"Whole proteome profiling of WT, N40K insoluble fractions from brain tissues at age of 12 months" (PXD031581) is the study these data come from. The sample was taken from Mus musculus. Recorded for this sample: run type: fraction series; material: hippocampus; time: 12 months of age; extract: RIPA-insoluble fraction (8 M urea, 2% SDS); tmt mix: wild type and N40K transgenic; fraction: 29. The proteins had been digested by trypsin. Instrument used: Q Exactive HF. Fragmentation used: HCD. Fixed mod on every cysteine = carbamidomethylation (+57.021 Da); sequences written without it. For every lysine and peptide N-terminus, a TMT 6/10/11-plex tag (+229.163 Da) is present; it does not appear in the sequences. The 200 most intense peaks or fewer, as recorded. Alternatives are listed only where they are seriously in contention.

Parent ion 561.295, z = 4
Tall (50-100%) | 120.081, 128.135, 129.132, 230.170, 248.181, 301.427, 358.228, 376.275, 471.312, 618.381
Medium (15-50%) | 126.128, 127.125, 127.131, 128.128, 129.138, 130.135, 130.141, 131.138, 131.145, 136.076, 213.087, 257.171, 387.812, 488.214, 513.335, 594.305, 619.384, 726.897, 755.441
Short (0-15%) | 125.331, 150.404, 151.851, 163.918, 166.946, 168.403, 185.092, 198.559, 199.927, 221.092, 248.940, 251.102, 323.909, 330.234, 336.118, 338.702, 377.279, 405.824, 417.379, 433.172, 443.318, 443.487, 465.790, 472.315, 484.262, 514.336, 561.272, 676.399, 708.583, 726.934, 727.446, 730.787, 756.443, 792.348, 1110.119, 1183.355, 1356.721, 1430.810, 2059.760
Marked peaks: 120.081 [F immonium] | 126.128 [reporter] | 127.125 [reporter] | 127.131 [reporter] | 128.128 [reporter] | 128.135 [reporter] | 129.132 [reporter] | 129.138 [reporter] | 130.135 [reporter] | 130.141 [reporter] | 131.138 [reporter] | 131.145 [reporter] | 136.076 [Y immonium] | 185.092 [int PD-CO] | 213.087 [int PD] | 221.092 [int YG] | 230.170 [intact tag] | 257.171 [y2^2] | 330.234 [a1] | 336.118 [int DYG] | 338.702 [y3^2] | 358.228 [b1] | 376.275 [y1] | 377.279 [y1 isotope] | 433.172 [int PDYG] | 443.318 [a2] | 471.312 [b2] | 472.315 [b2 isotope] | 484.262 [b6^2] | 513.335 [y2] | 514.336 [y2 isotope] | 594.305 [b8^2] | 618.381 [b3] | 619.384 [b3 isotope] | 676.399 [y3] | 727.446 [a4] | 755.441 [b4] | 756.443 [b4 isotope]
Matches:
1) QIFHPDYGMFTYHK	99%
Calculated monoisotopic mass: 2241.1447 Da; Matched intensity: 77%; Bond coverage: 9 of 13; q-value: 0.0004; Source protein: Probable E3 ubiquitin-protein ligase HECTD2 (Hectd2, Q8CDU6); Location: 469-482; Organism: Mus musculus; Residues the ladder does not order: P5-D6, Y7-G8, M9-T11